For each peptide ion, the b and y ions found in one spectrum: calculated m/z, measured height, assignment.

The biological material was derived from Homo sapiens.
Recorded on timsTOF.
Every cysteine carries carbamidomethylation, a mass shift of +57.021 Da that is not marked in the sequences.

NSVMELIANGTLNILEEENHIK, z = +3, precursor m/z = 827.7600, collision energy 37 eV
301.151 40 b3
397.256 14 y3
432.191 31 b4
511.299 10 y4
561.234 45 b5
619.822 43 y10²⁺
640.341 13 y5
674.318 13 b6
676.364 22 y11²⁺
726.888 23 y12²⁺
755.399 15 y13²⁺
769.384 13 y6
787.402 17 b7
812.420 22 y14²⁺
847.939 44 y15²⁺
858.439 8 b8
898.427 22 y7
904.481 100 y16²⁺
961.023 40 y17²⁺
1011.511 25 y8
1025.544 41 y18²⁺
1029.503 20 b10
1091.065 45 y19²⁺
1124.595 23 y9
1130.551 16 b11
1140.599 36 y20²⁺
1238.638 14 y10
1351.722 10 y11
1452.769 11 y12
1509.791 13 y13
1623.834 21 y14

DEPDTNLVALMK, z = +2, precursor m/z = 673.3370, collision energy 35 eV
245.077 67 b2
278.153 41 y2
462.274 85 y4
558.204 44 b5
561.343 58 y5
674.427 100 y6
788.470 56 y7
884.400 51 b8
889.518 21 y8
1004.544 38 y9
1101.597 43 y10

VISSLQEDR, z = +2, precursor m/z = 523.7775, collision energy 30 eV
213.160 3 b2
290.146 2 y2
300.192 8 b3
419.188 6 y3
500.308 5 b5
547.247 23 y4
660.331 11 y5
747.363 16 y6
757.409 3 b7
834.395 100 y7
872.436 2 b8
947.479 7 y8

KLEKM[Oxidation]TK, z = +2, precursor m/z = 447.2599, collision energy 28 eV
248.160 33 y2
371.229 32 b3
395.196 30 y3
523.291 84 y4
646.359 100 b5
652.333 75 y5
747.407 48 b6
765.417 40 y6

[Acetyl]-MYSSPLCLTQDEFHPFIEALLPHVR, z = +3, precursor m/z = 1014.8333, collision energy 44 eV
337.122 89 b2
508.299 41 y4
621.383 30 y5
714.909 42 y12²⁺
734.467 37 y6
788.443 78 y13²⁺
805.504 59 y7
910.478 100 y15²⁺
934.547 42 y8
974.507 41 y16²⁺
994.437 46 b8
1025.031 33 y17²⁺
1081.573 44 y18²⁺
1161.589 100 y19²⁺
1266.657 56 y21²⁺
1291.752 24 y11
1310.173 71 y22²⁺

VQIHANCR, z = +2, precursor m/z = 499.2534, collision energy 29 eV
228.134 46 b2
335.150 52 y2
341.218 75 b3
449.193 53 y3
478.277 46 b4
520.230 67 y4
657.289 100 y5
663.357 21 b6
770.373 72 y6
823.388 20 b7
898.431 21 y7

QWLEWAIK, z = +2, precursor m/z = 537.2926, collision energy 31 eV
260.197 100 y2
331.234 45 y3
428.229 20 b3
517.313 67 y4
557.272 40 b4
646.356 75 y5
759.440 96 y6
814.388 35 b6
945.519 19 y7

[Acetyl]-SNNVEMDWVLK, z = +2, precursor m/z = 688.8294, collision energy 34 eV
244.093 27 b2
260.197 20 y2
358.136 66 b3
359.265 17 y3
457.204 20 b4
545.345 23 y4
586.247 15 b5
660.372 28 y5
791.412 58 y6
832.314 20 b7
920.455 100 y7
1018.393 21 b8
1019.523 45 y8
1117.462 12 b9
1133.566 14 y9
1247.609 13 y10

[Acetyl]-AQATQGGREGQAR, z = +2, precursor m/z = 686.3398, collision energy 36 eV
242.114 79 b2
313.151 100 b3
414.198 28 b4
431.236 15 y4
542.257 78 b5
560.279 27 y5
812.401 32 b8
830.423 23 y8
941.444 24 b9
958.481 47 y9
1059.529 45 y10
1130.566 21 y11

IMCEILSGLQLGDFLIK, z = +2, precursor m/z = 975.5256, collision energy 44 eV
245.132 32 b2
405.162 37 b3
520.349 37 y4
534.205 100 b4
635.376 31 y5
647.289 23 b5
692.398 76 y6
760.373 74 b6
805.482 84 y7
847.405 41 b7
904.427 20 b8
933.540 29 y8
1017.511 39 b9
1046.625 13 y9
1103.646 59 y10
1145.569 40 b10
1190.678 36 y11
1258.653 31 b11
1303.762 32 y12
1315.675 33 b12
1416.846 66 y13
1545.889 22 y14
1690.854 21 b15

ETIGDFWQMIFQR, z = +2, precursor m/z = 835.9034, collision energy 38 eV
231.098 31 b2
303.178 28 y2
344.182 20 b3
401.203 14 b4
450.246 100 y3
516.230 65 b5
563.330 56 y4
663.298 9 b6
694.370 34 y5
822.429 25 y6
849.378 10 b7
977.436 12 b8
1008.508 40 y7
1108.477 11 b9
1155.577 37 y8
1221.561 11 b10
1270.604 12 y9
1327.625 27 y10
1440.709 7 y11
1496.688 12 b12